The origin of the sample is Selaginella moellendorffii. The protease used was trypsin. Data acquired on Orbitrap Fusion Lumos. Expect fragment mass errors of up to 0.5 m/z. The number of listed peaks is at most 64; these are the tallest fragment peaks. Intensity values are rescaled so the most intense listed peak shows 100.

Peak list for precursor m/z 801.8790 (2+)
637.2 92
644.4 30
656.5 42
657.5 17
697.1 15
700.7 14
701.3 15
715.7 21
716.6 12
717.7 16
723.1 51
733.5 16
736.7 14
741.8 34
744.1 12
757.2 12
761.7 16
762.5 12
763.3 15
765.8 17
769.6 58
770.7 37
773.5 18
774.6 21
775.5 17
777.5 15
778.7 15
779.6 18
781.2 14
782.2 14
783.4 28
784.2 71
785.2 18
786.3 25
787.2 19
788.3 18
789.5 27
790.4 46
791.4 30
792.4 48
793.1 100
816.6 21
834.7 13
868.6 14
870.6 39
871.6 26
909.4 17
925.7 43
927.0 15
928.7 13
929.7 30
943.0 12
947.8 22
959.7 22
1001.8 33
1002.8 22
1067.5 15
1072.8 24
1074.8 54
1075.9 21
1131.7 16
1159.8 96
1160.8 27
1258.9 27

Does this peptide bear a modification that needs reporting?
Yes, record oxidation on M6.

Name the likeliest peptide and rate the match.
GTWVSM[+15.9949]GVLSDGSYK
Match confidence: 99%
Next best: nothing close

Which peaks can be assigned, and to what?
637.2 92 unknown
644.4 30 unknown
656.5 42 y6
657.5 17 y6 iso1
697.1 15 unknown
700.7 14 unknown
701.3 15 unknown
715.7 21 unknown
716.6 12 unknown
717.7 16 unknown
723.1 51 y13^2+
733.5 16 unknown
736.7 14 unknown
741.8 34 unknown
744.1 12 unknown
757.2 12 unknown
761.7 16 unknown
762.5 12 unknown
763.3 15 unknown
765.8 17 unknown
769.6 58 y7
770.7 37 y7 iso1
773.5 18 unknown
774.6 21 unknown
775.5 17 unknown
777.5 15 unknown
778.7 15 unknown
779.6 18 unknown
781.2 14 unknown
782.2 14 unknown
783.4 28 unknown
784.2 71 unknown
785.2 18 unknown
786.3 25 unknown
787.2 19 unknown
788.3 18 unknown
789.5 27 unknown
790.4 46 unknown
791.4 30 unknown
792.4 48 unknown
793.1 100 prec-H2O^2+
816.6 21 unknown
834.7 13 unknown
868.6 14 y8
870.6 39 unknown
871.6 26 unknown
909.4 17 unknown
925.7 43 y9
927.0 15 unknown
928.7 13 unknown
929.7 30 b9-H2O
943.0 12 unknown
947.8 22 b9
959.7 22 unknown
1001.8 33 unknown
1002.8 22 unknown
1067.5 15 unknown
1072.8 24 y10
1074.8 54 unknown
1075.9 21 unknown
1131.7 16 unknown
1159.8 96 y11
1160.8 27 y11 iso1
1258.9 27 y12

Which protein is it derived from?
Malate dehydrogenase (SELMODRAFT_271992, D8SY75), residues 265 to 279 (shared; other genes: 2).